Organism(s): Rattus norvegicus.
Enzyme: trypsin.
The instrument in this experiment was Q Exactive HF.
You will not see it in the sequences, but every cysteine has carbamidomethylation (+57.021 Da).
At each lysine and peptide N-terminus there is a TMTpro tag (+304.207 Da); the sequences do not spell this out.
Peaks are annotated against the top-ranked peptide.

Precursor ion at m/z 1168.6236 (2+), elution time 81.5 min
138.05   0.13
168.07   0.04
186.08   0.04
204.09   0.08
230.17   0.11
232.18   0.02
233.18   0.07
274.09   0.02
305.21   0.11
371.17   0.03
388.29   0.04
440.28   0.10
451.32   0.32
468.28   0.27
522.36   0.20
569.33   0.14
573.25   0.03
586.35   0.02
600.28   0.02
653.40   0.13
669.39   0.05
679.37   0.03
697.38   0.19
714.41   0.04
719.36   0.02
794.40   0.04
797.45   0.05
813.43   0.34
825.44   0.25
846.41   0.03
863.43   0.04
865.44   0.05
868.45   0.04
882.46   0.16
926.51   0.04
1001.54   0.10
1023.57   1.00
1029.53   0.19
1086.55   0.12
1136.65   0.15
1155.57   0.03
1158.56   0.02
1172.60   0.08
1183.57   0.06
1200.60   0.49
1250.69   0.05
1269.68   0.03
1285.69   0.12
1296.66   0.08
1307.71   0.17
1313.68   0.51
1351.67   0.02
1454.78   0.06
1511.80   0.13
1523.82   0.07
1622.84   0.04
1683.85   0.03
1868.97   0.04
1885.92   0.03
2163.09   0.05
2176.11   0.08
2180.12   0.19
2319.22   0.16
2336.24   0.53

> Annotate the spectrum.
cleaved tag 305.21
int PIC 371.17
a1 440.28
y1 451.32
b1 468.28
y2 522.36
b2 569.33
int PICMA 573.25
y3 653.40
a3 669.39
b3-18 679.37
b3 697.38
a4 797.45
y4 813.43
b4 825.44
b5-17 865.44
b5 882.46
y5 926.51
a6 1001.54
y6 1023.57
b6 1029.53
b7 1086.55
y7 1136.65
a8 1172.60
b8-17 1183.57
b8 1200.60
y8 1250.69
a9 1285.69
b9-17 1296.66
y9 1307.71
b9 1313.68
y10 1454.78
y11 1511.80
b11 1523.82
y12-17 1622.84
b12 1683.85
y14 1868.97
b14 1885.92
parent 2336.24

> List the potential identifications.
YTQQGFGNLPICMAK
Confidence: high, 99%
Also possible: nothing close

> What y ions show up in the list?
y1, y2, y3, y4, y5, y6, y7, y8, y9, y10, y11 and y14.

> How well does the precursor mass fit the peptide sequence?
That is an error of +0.5 ppm, since the calculated m/z is 1168.6230.

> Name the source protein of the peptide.
Monofunctional C1-tetrahydrofolate synthase, mitochondrial (Mthfd1l, B2GUZ3), residues 894 to 908.